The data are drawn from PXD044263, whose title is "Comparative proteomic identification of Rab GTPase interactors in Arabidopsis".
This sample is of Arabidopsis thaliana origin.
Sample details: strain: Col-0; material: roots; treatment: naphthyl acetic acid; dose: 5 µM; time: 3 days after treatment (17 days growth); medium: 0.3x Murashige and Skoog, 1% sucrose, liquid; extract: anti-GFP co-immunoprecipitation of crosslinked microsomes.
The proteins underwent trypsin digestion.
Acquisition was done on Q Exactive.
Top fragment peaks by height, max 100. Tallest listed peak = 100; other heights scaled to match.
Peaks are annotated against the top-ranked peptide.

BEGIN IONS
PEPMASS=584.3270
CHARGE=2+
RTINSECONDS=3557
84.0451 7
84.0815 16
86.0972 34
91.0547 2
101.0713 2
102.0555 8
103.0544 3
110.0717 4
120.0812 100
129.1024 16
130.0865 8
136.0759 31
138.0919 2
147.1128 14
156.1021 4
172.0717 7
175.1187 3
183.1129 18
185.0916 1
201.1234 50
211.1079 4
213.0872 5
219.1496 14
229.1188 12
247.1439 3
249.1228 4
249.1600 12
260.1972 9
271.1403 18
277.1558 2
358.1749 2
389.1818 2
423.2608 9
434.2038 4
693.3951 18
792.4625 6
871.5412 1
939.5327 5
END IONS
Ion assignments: {"y1 +K": 147.1128, "y2 +L": 260.1972, "y3 +Y": 423.2608, "y6 +GNV": 693.3951, "y7 +V": 792.4625, "y8 +F": 939.5327, "b2 +EV": 229.1188, "y1-H2O": 129.1024, "y1-NH3": 130.0865, "b2-H2O": 211.1079, "b3-H2O": 358.1749, "a1": 102.0555, "a2": 201.1234, "int(GN)": 172.0717, "int(VF-CO)": 219.1496, "int(VF)": 247.1439, "int(YL-CO)": 249.1600, "int(VGN)": 271.1403, "int(YL)": 277.1558, "int(GNVY)": 434.2038, "imm(E-H2O)": 84.0451, "imm(K-NH3)": 84.0815, "imm(L/I)": 86.0972, "imm(F)": 120.0812, "imm(Y)": 136.0759}
Best match: EVFVGNVYLK (prob. 99%)
PTMs: none | Molecular formula: C56H86N12O15 | Mass error: +5.0 ppm | Share of listed intensity explained: 89% | Bonds covered: 6 of 9 | Neutral mass: 1166.639 Da | Stretches of unproven order: E1-V2, G5-V7